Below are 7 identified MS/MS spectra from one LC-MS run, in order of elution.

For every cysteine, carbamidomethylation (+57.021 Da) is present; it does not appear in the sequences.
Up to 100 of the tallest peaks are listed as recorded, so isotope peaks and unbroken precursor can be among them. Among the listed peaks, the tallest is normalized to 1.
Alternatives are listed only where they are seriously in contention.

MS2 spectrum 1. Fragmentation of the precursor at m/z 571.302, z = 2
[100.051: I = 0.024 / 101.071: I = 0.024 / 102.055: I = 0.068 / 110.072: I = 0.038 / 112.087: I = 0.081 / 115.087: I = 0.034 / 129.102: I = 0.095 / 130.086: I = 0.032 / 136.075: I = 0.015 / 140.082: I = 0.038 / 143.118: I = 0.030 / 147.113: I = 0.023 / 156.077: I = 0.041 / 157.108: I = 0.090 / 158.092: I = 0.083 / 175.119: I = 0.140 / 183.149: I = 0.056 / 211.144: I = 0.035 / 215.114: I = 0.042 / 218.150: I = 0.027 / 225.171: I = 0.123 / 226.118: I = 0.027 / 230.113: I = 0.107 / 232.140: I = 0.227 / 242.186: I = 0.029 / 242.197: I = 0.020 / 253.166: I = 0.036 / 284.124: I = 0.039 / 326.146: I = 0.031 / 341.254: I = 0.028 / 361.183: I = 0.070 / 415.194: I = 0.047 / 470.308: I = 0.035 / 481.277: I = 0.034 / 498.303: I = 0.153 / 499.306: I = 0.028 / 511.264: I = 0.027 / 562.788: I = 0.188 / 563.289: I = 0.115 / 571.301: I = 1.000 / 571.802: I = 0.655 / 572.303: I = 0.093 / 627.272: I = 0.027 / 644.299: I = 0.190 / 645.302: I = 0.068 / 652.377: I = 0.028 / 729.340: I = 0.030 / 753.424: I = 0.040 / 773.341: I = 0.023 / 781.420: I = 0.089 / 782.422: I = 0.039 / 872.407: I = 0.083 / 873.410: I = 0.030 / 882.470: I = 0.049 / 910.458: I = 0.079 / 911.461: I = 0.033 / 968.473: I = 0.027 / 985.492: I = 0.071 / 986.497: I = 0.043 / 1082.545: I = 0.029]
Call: RIVEPGEEGR
Estimated probability: 0.99
Next best: none
Neutral mass: 1140.589 Da
Identified fragments: 571.301 (p^2) | 571.802 (p^2 M+1) | 232.140 (y2) | 644.299 (y6) | 562.788 (p-17^2) | 498.303 (b4) | 175.119 (y1) | 563.289 (p-17^2 M+1) | 572.303 (p^2 M+2) | 157.108 (y1-18) | 781.420 (b7) | 158.092 (y1-17) | 872.407 (y8) | 112.087 (Imm-R-17) | 910.458 (b8) | 985.492 (y9) | 361.183 (y3) | 102.055 (Imm-E) | 645.302 (y6 M+1) | 882.470 (a8) | 986.497 (y9 M+1) | 215.114 (y2-17) | 753.424 (a7) | 782.422 (b7 M+1) | 284.124 (internal-EPG) | 253.166 (b2-17) | 470.308 (a4) | 481.277 (b4-17) | 911.461 (b8 M+1) | 873.410 (y8 M+1) | 499.306 (b4 M+1) | 652.377 (b6) | 968.473 (y9-17) | 627.272 (y6-17) | 773.341 (y7) | 242.197 (a2)

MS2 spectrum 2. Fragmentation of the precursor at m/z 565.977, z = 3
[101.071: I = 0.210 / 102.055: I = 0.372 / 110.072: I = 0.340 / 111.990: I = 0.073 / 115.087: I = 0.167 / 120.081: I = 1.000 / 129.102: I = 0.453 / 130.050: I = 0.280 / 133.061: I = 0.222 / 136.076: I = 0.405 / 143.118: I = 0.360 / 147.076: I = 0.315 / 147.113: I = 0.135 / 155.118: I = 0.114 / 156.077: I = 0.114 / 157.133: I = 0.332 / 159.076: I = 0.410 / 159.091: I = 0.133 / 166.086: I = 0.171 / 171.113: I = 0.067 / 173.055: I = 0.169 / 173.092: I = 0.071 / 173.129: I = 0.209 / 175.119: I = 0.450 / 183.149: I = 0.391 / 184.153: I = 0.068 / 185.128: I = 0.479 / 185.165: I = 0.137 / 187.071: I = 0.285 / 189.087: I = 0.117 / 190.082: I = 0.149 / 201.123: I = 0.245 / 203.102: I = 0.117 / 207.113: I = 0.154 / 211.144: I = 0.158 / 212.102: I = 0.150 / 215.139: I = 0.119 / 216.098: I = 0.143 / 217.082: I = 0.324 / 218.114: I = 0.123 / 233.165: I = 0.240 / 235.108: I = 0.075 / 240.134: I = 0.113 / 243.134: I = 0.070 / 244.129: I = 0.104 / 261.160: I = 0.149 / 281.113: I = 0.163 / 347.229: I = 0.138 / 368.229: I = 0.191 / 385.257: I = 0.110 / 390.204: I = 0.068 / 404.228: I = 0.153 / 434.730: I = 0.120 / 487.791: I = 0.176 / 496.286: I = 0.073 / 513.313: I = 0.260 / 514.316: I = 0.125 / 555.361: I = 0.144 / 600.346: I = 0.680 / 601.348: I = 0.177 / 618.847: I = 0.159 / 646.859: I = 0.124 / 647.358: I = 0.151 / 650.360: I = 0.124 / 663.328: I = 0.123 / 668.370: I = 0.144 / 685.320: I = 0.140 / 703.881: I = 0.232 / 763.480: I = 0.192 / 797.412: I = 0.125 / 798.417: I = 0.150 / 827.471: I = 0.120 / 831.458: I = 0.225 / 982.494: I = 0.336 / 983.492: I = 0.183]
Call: REPLATEAGGISGAPLR at M+1
Estimated probability: 0.99
Next best: none
Neutral mass: 1694.909 Da (M+1 peak)
Identified fragments: 600.346 (y6) | 175.119 (y1) | 102.055 (Imm-E) | 982.494 (b10) | 513.313 (y5) | 368.229 (y3-17) | 983.492 (b10 M+1) | 601.348 (y6 M+1) | 798.417 (b7 M+1) | 668.370 (b6) | 797.412 (b7) | 514.316 (y5 M+1) | 650.360 (b6-18) | 434.730 (b8^2) | 827.471 (y9) | 240.134 (b4-17^2) | 385.257 (y3) | 496.286 (b4) | 390.204 (b7-18^2)

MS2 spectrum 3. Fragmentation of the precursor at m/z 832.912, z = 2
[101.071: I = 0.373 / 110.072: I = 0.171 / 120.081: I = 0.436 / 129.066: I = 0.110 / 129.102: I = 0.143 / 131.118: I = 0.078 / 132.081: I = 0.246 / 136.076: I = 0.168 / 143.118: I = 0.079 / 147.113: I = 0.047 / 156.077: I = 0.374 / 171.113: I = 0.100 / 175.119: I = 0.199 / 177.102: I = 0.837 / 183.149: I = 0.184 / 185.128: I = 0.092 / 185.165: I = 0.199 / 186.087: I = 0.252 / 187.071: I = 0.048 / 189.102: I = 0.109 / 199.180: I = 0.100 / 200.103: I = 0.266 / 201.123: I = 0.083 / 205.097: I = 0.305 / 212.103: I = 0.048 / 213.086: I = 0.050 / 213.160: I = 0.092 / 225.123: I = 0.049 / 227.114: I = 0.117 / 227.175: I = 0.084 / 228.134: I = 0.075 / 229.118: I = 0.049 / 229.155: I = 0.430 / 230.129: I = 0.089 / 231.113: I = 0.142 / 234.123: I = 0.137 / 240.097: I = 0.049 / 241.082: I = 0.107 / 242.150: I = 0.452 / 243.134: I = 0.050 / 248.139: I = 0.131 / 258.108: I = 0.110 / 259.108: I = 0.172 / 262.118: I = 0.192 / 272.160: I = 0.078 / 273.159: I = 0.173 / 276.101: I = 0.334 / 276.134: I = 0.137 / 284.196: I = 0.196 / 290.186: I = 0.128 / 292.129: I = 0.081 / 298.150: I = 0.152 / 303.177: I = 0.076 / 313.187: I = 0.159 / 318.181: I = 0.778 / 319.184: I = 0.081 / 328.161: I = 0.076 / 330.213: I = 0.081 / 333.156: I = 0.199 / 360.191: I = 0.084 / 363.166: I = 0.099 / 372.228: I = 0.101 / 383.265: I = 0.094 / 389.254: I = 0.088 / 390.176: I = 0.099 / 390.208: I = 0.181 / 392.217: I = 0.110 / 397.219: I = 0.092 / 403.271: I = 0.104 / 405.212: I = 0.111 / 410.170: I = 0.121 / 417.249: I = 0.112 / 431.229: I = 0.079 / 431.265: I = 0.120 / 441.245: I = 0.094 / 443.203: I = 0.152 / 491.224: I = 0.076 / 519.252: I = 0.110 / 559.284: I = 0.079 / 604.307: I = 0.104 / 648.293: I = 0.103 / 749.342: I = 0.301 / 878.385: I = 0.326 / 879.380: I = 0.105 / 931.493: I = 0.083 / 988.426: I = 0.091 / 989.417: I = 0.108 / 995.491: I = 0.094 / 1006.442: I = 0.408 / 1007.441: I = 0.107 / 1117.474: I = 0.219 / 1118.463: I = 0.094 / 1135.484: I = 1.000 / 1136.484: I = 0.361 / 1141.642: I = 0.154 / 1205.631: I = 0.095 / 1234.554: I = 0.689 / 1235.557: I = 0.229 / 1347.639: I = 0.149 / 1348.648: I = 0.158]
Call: FGILVEQETEESGAR
Estimated probability: 0.99
Next best: none
Neutral mass: 1663.809 Da
Identified fragments: 1135.484 (y10) | 177.102 (a2) | 318.181 (b3) | 1234.554 (y11) | 120.081 (Imm-F) | 1006.442 (y9) | 101.071 (Imm-Q) | 1136.484 (y10 M+1) | 878.385 (y8) | 205.097 (b2) | 749.342 (y7) | 1235.557 (y11 M+1) | 1117.474 (y10-18) | 175.119 (y1) | 185.165 (internal-LV-28) | 284.196 (internal-GIL) | 390.208 (y4) | 1348.648 (y12 M+1) | 1347.639 (y12) | 290.186 (a3) | 431.265 (b4) | 258.108 (internal-EQ) | 519.252 (y5) | 129.066 (internal-GA) | 989.417 (y9-17) | 1007.441 (y9 M+1) | 403.271 (a4) | 648.293 (y6) | 171.113 (internal-GI) | 199.180 (internal-IL-28) | 1118.463 (y10-17) | 383.265 (internal-GILV) | 213.160 (internal-LV) | 988.426 (y9-18) | 227.175 (internal-IL) | 201.123 (internal-VE-28) | 319.184 (b3 M+1) | 143.118 (internal-GI-28) | 303.177 (y3) | 240.097 (internal-EQ-18) | 229.118 (internal-VE)

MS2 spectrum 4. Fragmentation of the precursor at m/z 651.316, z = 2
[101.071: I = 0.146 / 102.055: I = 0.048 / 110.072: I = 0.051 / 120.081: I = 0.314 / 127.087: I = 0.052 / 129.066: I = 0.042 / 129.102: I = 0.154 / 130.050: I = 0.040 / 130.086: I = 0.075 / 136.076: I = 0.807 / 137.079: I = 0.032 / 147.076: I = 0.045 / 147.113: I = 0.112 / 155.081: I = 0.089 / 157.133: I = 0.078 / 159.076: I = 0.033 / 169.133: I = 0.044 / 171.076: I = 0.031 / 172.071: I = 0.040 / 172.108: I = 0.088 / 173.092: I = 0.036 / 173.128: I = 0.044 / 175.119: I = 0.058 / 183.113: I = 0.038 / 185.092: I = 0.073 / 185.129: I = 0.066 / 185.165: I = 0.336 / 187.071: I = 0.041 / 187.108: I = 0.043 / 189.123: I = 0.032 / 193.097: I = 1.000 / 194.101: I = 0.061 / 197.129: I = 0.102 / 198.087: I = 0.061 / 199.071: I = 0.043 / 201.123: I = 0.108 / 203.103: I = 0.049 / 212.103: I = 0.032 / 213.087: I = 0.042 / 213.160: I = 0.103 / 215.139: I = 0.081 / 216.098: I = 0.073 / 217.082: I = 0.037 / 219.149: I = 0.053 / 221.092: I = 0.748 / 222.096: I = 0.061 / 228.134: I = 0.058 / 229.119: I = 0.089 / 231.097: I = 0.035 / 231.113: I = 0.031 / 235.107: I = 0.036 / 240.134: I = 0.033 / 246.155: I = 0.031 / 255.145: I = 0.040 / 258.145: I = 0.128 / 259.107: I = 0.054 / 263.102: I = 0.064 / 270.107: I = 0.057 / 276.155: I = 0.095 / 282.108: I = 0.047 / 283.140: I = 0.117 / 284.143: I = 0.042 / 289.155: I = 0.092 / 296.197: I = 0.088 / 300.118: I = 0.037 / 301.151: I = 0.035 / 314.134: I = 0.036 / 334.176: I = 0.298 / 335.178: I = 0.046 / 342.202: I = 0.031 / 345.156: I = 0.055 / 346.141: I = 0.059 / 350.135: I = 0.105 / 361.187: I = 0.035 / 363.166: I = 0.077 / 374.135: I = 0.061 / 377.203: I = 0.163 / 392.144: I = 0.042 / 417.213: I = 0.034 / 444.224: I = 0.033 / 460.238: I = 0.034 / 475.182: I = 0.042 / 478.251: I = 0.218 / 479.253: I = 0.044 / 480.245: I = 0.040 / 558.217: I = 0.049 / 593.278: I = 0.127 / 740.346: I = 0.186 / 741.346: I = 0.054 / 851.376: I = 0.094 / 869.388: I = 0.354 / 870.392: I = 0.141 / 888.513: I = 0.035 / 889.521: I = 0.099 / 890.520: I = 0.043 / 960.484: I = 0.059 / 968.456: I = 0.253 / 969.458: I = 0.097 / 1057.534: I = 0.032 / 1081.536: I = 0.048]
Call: GYLVEFDTTEK
Estimated probability: 0.99
Next best: none
Neutral mass: 1300.617 Da
Identified fragments: 193.097 (a2) | 136.076 (Imm-Y) | 221.092 (b2) | 869.388 (y7) | 185.165 (internal-LV-28) | 120.081 (Imm-F) | 334.176 (b3) | 968.456 (y8) | 478.251 (y4) | 740.346 (y6) | 377.203 (y3) | 129.102 (y1-18) | 870.392 (y7 M+1) | 258.145 (y2-18) | 593.278 (y5) | 147.113 (y1) | 201.123 (internal-VE-28) | 213.160 (internal-LV) | 969.458 (y8 M+1) | 276.155 (y2) | 851.376 (y7-18) | 229.119 (internal-VE) | 130.086 (y1-17) | 185.092 (internal-TT-18) | 263.102 (internal-FD) | 374.135 (internal-EFD-18) | 222.096 (b2 M+1) | 194.101 (a2 M+1) | 741.346 (y6 M+1) | 203.103 (internal-TT) | 1081.536 (y9) | 102.055 (Imm-E) | 335.178 (b3 M+1) | 479.253 (y4 M+1) | 199.071 (internal-DT-18) | 213.087 (internal-TE-18) | 392.144 (internal-EFD) | 217.082 (internal-DT) | 235.107 (internal-FD-28) | 231.097 (internal-TE) | 460.238 (y4-18) | 137.079 (Imm-Y M+1) | 342.202 (internal-LVE)

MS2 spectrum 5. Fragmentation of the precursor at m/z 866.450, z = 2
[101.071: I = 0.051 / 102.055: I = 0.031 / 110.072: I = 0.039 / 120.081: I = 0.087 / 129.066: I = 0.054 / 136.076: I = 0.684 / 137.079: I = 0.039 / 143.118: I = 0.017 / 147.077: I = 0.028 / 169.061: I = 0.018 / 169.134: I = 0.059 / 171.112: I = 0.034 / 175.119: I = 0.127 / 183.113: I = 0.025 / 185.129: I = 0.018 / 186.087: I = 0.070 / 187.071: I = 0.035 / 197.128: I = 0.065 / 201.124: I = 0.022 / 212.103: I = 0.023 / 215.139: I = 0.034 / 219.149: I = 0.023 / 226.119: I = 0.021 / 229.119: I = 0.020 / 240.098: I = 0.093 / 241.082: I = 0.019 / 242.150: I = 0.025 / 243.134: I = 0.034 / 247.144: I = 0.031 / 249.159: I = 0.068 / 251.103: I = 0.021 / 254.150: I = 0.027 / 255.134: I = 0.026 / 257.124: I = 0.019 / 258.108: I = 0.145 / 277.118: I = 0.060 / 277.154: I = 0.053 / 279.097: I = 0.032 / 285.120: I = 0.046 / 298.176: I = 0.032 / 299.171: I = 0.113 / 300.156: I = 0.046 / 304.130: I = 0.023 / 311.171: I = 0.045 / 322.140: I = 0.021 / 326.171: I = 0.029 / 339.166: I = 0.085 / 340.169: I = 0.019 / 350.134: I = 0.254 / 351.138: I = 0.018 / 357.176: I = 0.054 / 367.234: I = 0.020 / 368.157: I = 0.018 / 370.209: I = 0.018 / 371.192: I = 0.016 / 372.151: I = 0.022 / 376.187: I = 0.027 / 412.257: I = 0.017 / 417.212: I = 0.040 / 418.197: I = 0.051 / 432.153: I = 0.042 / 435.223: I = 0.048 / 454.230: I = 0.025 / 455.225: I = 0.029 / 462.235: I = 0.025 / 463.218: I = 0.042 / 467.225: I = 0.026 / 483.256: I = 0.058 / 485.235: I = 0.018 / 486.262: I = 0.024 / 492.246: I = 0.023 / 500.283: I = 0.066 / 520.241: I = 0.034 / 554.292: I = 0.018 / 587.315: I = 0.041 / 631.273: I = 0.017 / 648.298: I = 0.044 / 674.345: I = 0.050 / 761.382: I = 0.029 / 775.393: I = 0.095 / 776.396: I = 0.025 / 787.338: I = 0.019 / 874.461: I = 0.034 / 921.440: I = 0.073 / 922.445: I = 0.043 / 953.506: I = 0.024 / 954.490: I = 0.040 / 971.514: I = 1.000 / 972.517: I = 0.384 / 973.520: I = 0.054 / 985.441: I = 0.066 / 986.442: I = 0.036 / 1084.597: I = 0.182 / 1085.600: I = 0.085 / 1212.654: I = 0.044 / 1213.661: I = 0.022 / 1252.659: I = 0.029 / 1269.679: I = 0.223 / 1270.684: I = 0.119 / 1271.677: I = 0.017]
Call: ADYLGQLPVTSSPVER
Estimated probability: 0.99
Next best: none
Neutral mass: 1730.885 Da
Identified fragments: 971.514 (y9) | 136.076 (Imm-Y) | 972.517 (y9 M+1) | 350.134 (b3) | 1269.679 (y12) | 1084.597 (y10) | 175.119 (y1) | 1270.684 (y12 M+1) | 299.171 (internal-LGQ) | 775.393 (y7) | 1085.600 (y10 M+1) | 186.087 (internal-GQ) | 249.159 (internal-YL-28) | 500.283 (y4) | 197.128 (internal-PV) | 169.134 (internal-PV-28) | 483.256 (y4-17) | 973.520 (y9 M+2) | 277.154 (internal-YL) | 101.071 (Imm-Q) | 674.345 (y6) | 435.223 (a4) | 1212.654 (y11) | 648.298 (b6) | 463.218 (b4) | 587.315 (y5) | 954.490 (y9-17) | 137.079 (Imm-Y M+1) | 187.071 (b2) | 874.461 (y8) | 171.112 (internal-LG) | 520.241 (b5) | 279.097 (internal-DY) | 298.176 (internal-PVT) | 102.055 (Imm-E) | 1252.659 (y12-17) | 326.171 (internal-PVE) | 761.382 (b7) | 242.150 (internal-QL) | 776.396 (y7 M+1) | 183.113 (internal-VT-18) | 462.235 (internal-YLGQ) | 953.506 (y9-18) | 486.262 (y9^2) | 492.246 (a5) | 1213.661 (y11 M+1) | 201.124 (internal-VT) | 322.140 (a3) | 251.103 (internal-DY-28) | 229.119 (internal-VE) | 351.138 (b3 M+1) | 169.061 (b2-18) | 631.273 (b6-17) | 412.257 (internal-LGQL) | 143.118 (internal-LG-28) | 1271.677 (y12 M+2) | 371.192 (internal-SSPV)

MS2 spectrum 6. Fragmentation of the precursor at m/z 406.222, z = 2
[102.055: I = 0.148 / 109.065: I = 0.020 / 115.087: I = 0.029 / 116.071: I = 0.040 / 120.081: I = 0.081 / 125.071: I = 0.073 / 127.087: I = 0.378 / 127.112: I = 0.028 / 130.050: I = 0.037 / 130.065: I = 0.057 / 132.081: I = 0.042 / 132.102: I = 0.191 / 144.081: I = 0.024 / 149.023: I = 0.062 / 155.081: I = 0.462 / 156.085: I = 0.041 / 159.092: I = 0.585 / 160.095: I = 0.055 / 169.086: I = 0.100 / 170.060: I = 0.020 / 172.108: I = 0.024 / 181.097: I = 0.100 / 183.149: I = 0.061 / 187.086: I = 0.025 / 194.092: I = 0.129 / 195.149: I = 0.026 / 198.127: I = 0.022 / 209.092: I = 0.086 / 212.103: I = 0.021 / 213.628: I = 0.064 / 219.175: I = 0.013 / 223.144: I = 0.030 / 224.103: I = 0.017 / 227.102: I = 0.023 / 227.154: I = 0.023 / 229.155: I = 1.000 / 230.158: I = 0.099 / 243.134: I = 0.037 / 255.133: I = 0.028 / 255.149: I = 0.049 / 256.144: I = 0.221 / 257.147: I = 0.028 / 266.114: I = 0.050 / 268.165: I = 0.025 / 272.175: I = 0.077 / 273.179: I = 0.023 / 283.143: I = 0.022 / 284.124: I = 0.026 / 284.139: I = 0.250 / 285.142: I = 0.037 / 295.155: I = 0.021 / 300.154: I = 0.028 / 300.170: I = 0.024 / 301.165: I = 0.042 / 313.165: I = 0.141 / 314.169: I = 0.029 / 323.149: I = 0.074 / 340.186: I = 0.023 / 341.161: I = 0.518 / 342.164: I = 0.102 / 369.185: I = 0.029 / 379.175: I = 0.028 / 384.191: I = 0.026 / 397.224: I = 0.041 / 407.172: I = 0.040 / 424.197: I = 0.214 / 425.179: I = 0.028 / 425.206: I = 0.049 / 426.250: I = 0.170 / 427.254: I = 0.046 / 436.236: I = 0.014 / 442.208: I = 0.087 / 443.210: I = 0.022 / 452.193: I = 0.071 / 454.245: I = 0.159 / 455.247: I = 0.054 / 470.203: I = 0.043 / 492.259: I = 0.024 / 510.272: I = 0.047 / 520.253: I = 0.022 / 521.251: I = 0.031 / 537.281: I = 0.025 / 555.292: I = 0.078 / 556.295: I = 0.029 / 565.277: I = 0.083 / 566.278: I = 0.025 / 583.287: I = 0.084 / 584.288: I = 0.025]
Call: GPWLEPL
Estimated probability: 0.90
Next best: none
Neutral mass: 810.429 Da
Identified fragments: 229.155 (y2) | 159.092 (Imm-W) | 341.161 (b3) | 155.081 (b2) | 127.087 (a2) | 284.139 (internal-PW) | 256.144 (internal-PW-28) | 132.102 (y1) | 426.250 (a4) | 454.245 (b4) | 102.055 (Imm-E) | 313.165 (a3) | 342.164 (b3 M+1) | 230.158 (y2 M+1) | 209.092 (internal-EP-18) | 583.287 (b5) | 565.277 (b5-18) | 555.292 (a5) | 272.175 (internal-WL-28) | 323.149 (b3-18) | 160.095 (Imm-W M+1) | 455.247 (b4 M+1) | 427.254 (a4 M+1) | 156.085 (b2 M+1) | 397.224 (internal-PWL) | 285.142 (internal-PW M+1) | 243.134 (internal-LE) | 556.295 (a5 M+1) | 314.169 (a3 M+1) | 257.147 (internal-PW-28 M+1) | 584.288 (b5 M+1) | 566.278 (b5-18 M+1) | 300.170 (internal-WL) | 227.102 (internal-EP) | 340.186 (y3-18) | 273.179 (internal-WL-28 M+1) | 436.236 (b4-18)

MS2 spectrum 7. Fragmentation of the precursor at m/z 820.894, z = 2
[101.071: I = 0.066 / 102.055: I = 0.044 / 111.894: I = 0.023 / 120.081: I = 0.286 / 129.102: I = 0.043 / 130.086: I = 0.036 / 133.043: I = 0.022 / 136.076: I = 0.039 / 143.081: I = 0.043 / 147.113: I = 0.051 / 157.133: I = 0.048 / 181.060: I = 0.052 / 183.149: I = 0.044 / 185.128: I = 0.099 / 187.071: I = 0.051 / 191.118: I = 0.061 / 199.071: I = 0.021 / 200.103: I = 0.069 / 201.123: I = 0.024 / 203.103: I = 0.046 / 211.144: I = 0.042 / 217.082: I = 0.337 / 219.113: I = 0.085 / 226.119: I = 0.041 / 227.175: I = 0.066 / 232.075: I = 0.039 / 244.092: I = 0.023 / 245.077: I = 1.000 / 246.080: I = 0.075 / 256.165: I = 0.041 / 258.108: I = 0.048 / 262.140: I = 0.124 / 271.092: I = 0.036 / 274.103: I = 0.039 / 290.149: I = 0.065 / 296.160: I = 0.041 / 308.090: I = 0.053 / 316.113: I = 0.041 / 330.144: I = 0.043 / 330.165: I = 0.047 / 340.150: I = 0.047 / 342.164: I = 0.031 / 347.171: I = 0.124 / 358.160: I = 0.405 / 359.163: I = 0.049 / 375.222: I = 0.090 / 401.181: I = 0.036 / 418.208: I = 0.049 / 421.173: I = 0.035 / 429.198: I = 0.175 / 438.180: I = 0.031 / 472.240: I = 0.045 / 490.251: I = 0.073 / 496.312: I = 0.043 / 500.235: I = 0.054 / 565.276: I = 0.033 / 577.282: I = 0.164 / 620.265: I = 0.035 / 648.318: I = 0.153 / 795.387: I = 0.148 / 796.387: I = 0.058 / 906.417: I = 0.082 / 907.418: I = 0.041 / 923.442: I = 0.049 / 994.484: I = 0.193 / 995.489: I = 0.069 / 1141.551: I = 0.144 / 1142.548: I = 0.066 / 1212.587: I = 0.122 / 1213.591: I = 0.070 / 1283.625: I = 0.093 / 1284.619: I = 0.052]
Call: DELAAFAQFASDLDK
Estimated probability: 0.99
Next best: none
Neutral mass: 1639.773 Da
Identified fragments: 245.077 (b2) | 358.160 (b3) | 217.082 (a2) | 120.081 (Imm-F) | 994.484 (y9) | 429.198 (b4) | 577.282 (y5) | 648.318 (y6) | 795.387 (y7) | 1141.551 (y10) | 262.140 (y2) | 347.171 (internal-FAQ) | 1212.587 (y11) | 185.128 (internal-LA) | 1283.625 (y12) | 375.222 (y3) | 219.113 (internal-AF) | 906.417 (y8-17) | 246.080 (b2 M+1) | 490.251 (y4) | 1213.591 (y11 M+1) | 200.103 (internal-AQ) | 995.489 (y9 M+1) | 101.071 (Imm-Q) | 1142.548 (y10 M+1) | 290.149 (internal-AAF) | 191.118 (internal-AF-28) | 796.387 (y7 M+1) | 500.235 (b5) | 1284.619 (y12 M+1) | 147.113 (y1) | 923.442 (y8) | 418.208 (internal-AFAQ) | 359.163 (b3 M+1) | 157.133 (internal-LA-28) | 330.165 (a3) | 340.150 (b3-18) | 472.240 (y4-18) | 102.055 (Imm-E) | 129.102 (y1-18) | 143.081 (internal-AA) | 256.165 (internal-LAA) | 907.418 (y8-17 M+1) | 274.103 (internal-ASD) | 130.086 (y1-17) | 421.173 (internal-FASD)

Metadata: In terms of species, the sample is from Synechococcus elongatus PCC 7942 = FACHB-805. Recorded for this sample: strain: PCC 7942; material: isolated thylakoid membranes; genotype: wild type; medium: BG11; treatment: growth light (40 µmol photons m-2 s-1); time: 14 days. Enzyme: trypsin. The spectra were recorded on Q Exactive.